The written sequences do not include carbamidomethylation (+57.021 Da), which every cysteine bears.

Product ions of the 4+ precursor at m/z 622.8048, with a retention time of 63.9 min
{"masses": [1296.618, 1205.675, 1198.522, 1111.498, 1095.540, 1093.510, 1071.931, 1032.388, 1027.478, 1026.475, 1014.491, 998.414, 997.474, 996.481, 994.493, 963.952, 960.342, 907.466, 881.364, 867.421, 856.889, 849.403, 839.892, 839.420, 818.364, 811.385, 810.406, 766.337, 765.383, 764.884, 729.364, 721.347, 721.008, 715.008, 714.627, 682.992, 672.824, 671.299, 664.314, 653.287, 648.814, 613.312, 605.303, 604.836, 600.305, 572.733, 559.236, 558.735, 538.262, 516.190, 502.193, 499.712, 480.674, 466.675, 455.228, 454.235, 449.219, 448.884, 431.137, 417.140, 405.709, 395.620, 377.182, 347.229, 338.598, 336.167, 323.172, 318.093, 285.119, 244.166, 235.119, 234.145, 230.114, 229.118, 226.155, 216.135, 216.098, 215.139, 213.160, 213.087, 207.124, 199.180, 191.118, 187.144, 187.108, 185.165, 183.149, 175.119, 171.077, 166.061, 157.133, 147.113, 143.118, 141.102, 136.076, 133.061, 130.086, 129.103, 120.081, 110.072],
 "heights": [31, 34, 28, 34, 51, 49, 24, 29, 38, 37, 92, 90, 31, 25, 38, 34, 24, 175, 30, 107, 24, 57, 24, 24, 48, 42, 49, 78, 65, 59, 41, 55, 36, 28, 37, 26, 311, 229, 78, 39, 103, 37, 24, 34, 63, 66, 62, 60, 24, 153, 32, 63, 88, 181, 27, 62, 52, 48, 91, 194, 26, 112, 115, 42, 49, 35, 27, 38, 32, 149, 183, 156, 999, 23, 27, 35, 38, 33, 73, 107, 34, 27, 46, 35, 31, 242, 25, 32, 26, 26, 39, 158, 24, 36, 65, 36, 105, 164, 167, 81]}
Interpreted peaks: 147.113 is y1; 244.166 is y2; 810.406 is y7; 405.709 is y7²⁺; 907.466 is y8; 454.235 is y8²⁺; 994.493 is y9; 1095.540 is y10; 605.303 is y11²⁺; 1296.618 is y12; 648.814 is y12²⁺; 856.889 is y16²⁺; 963.952 is y18²⁺; 721.008 is y20³⁺; 213.160 is b2; 1093.510 is b10; 839.892 is b16²⁺; 129.103 is y1-H2O; 130.086 is y1-NH3; 226.155 is y2-H2O; 229.118 is y4-NH3²⁺; 323.172 is b6-H2O²⁺; 538.262 is b10-H2O²⁺; 185.165 is a2; 318.093 is internal-SDD; 336.167 is internal-PHT; 110.072 is immonium H; 721.347 is y20³⁺ M+1
Sequence: VLDPHTLSDDVSNTSPHAQETPK (99%)
Monoisotopic mass: 2487.1878 Da
Error: +0.9 ppm
Share of listed intensity explained: 26%
Backbone bonds with an ion: 13 of 22
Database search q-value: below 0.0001
Precursor neutral mass: 2487.190 Da

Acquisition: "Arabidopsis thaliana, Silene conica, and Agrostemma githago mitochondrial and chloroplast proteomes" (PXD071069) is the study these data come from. Sample details: organism: Arabidopsis thaliana; strain: Col-0; material: purified chloroplasts from rosette leaves; time: about 9 weeks after sowing; medium: potting mix, short day (10 h light); extract: PreOmics iST lysis, S-trap tryptic digest. The peptides come from proteins digested with trypsin. Spectra from Q Exactive HF, fragmentation method HCD.